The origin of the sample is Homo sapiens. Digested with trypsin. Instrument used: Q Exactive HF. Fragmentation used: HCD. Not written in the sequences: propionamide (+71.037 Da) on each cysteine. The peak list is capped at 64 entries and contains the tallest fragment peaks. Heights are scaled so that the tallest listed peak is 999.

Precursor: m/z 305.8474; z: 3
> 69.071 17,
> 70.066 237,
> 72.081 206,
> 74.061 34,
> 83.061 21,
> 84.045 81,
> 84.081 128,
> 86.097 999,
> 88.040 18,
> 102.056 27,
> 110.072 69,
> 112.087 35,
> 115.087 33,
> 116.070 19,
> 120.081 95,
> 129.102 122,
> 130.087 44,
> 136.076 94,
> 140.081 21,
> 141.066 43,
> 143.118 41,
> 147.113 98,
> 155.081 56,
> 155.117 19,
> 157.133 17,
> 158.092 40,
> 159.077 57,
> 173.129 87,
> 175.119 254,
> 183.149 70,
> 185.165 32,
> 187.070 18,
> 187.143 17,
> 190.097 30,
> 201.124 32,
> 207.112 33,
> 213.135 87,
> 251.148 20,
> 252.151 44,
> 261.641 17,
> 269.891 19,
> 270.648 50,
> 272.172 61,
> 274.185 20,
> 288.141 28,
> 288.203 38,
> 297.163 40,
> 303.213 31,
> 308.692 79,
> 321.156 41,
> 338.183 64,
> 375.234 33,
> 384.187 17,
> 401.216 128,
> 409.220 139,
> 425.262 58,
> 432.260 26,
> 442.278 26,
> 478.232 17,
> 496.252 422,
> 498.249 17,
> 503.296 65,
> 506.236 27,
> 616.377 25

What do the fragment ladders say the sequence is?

Precursor at m/z 305.8474 and 3+, hence neutral mass 914.520 Da.

Series: y; read from: C-terminus; start: water plus a proton (19.018):
y1 175.119: +156.101 = R
y2 303.213: +128.094 = K
y3 432.260: +129.047 = E
y4 503.296: +71.036 = A
y5 616.377: +113.081 = L/I
From the end of the y ladder to the whole peptide (MH+): 299.15 = a gap consistent with L/I + W

From these steps alone: {299.15}LAEKR. Leu and Ile weigh the same, so both are written L.

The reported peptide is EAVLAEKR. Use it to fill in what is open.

Gap 299.15 -> EAV (299.148)
The whole peptide comes to 914.519 Da, against 914.520 measured.

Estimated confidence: 95%
Peak annotations:
immonium V: 72.081
immonium E-H2O: 84.045
immonium K-NH3: 84.081
immonium L/I: 86.097
a1: 102.056
immonium R-NH3: 112.087
y1-NH3: 158.092
y1: 175.119
y4++: 252.151
y2: 303.213
y5++: 308.692
y3: 432.260
y4: 503.296
y5: 616.377